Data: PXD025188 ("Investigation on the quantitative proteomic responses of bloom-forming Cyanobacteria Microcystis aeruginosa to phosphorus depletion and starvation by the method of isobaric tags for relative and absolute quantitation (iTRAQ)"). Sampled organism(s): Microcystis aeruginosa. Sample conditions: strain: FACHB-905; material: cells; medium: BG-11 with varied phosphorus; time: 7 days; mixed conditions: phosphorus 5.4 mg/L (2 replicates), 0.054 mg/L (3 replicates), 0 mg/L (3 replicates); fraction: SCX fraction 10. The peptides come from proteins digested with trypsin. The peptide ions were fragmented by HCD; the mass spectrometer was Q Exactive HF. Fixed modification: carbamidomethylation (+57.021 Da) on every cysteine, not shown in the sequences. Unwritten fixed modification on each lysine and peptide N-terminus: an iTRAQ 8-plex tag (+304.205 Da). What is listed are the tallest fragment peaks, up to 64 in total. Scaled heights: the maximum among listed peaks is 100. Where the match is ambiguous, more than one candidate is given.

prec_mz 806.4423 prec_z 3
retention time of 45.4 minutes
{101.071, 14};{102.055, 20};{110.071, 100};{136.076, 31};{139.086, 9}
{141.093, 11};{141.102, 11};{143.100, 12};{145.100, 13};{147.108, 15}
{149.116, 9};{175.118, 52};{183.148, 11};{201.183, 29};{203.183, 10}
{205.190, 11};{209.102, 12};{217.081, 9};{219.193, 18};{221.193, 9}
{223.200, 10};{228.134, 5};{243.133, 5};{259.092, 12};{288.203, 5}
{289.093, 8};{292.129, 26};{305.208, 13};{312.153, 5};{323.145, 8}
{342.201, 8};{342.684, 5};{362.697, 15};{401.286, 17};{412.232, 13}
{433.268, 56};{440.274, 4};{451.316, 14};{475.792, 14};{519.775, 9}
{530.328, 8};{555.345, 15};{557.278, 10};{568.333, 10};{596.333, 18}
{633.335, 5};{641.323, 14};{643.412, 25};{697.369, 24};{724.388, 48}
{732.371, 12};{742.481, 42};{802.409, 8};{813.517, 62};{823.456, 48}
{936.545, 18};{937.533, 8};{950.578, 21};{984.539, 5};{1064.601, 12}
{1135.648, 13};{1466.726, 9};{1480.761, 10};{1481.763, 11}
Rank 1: QYQVISEEANHAVLEILR via the M+1 peak, probability 90%
Modifications: only the fixed ones | Formula: C100[13C]7H174N29[15N]O33 | Cleavages seen: 16 of 17 | Measured neutral mass: 2416.305 Da (M+1 peak) | Stretches of unproven order: none
Assignments:
175.118  y1
288.203  y2
401.286  y3
530.328  y4
643.412  y5
742.481  y6
813.517  y7
950.578  y8
475.792  y8++
1064.601  y9
1135.648  y10
568.333  y10++
697.369  y12++
1480.761  y13
433.268  b1
596.333  b2
724.388  b3
823.456  b4
936.545  b5
1466.726  b10
802.409  b11++
732.371  y13-NH3++
209.102  int HA
217.081  int SE
228.134  int QV
243.133  int LE
259.092  int EE
292.129  int YQ
323.145  int ANH
342.201  int VLE
101.071  immonium Q
102.055  immonium E
110.071  immonium H
136.076  immonium Y
1481.763  y13 isotope